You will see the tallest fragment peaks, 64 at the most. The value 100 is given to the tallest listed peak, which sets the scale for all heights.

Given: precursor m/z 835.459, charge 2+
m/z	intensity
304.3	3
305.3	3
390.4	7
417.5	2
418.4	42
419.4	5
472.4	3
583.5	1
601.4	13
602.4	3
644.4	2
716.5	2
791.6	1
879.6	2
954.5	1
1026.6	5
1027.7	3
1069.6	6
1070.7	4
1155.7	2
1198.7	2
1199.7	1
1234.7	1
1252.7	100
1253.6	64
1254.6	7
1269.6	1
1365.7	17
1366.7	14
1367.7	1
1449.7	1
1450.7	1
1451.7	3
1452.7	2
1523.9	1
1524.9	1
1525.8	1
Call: (itraq8)-LPEFYDEALLR - 0.99
Mods: an iTRAQ 8-plex tag on the N-terminus | Monoisotopic mass: 1668.9030 Da | Bonds covered: 6 of 10 | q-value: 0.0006 | Measured neutral mass: 1668.903 Da | Stretches of unproven order: P2-E3, A8-R11
Annotation:
y10	1252.7
y10 M+1	1253.6
b1	418.4
b9-NH3	1365.7
b9-NH3 M+1	1366.7
y5	601.4
a1	390.4
b6	1069.6
y8	1026.6
b1 M+1	419.4
b6 M+1	1070.7
y4	472.4
y5 M+1	602.4
y8 M+1	1027.7
y7	879.6
b7	1198.7
b3	644.4
b7 M+1	1199.7
b4	791.6
y10-H2O	1234.7
b5	954.5

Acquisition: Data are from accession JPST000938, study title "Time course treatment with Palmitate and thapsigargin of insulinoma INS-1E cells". The sample was prepared from Rattus rattus. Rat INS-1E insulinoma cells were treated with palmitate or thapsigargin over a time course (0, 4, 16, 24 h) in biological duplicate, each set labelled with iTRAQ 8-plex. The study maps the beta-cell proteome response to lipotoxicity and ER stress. Sample conditions: material: INS-1E insulinoma cells; strain: INS-1E. Digestion: trypsin. The peptide ions were fragmented by CID; the mass spectrometer was LTQ Orbitrap Velos. Fragment tolerance: 0.5 m/z.